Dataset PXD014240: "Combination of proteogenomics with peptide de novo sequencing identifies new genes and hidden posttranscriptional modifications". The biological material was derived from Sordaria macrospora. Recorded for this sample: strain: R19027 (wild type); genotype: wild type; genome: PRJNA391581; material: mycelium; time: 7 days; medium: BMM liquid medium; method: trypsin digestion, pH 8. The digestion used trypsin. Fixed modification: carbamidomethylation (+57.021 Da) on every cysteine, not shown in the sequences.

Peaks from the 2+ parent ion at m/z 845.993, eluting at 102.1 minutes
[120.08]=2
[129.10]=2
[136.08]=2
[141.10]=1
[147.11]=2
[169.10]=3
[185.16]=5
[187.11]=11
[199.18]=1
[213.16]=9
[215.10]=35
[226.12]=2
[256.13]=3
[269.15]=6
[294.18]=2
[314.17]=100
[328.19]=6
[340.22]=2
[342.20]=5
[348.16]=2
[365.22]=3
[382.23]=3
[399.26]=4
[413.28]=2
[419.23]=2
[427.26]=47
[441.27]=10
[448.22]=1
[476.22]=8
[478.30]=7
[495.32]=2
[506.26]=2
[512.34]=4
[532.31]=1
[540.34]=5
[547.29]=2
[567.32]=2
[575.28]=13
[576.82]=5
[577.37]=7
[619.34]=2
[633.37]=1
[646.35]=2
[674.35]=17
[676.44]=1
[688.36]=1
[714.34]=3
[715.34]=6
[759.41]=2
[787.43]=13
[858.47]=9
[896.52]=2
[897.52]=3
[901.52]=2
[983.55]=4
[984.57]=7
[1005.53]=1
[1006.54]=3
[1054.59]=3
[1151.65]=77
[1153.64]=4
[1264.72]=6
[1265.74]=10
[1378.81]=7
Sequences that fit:
  DVVLLPASGYVVIAFK (high)
Share of listed intensity explained: 71%; Bonds covered: 13 of 15; Neutral mass: 1689.971 Da; Order not shown by the fragments: D1-V2, G9-Y10
Peak assignments:
- y1-H2O, 129.10
- Imm-Y, 136.08
- int. PA-CO, 141.10
- y1, 147.11
- int. PA, 169.10
- int. VL-CO, 185.16
- a2, 187.11
- int. VL, 213.16
- b2, 215.10
- int. PAS, 256.13
- y2, 294.18
- b3, 314.17
- y3, 365.22
- a4, 399.26
- int. GYVV, 419.23
- b4, 427.26
- int. PASGY, 476.22
- y4, 478.30
- a5, 512.34
- b5, 540.34
- y11-H2O(2+), 567.32
- int. PASGYV, 575.28
- y5, 577.37
- y6, 676.44
- y8, 896.52
- y9, 983.55
- y10, 1054.59
- y11, 1151.65
- y12, 1264.72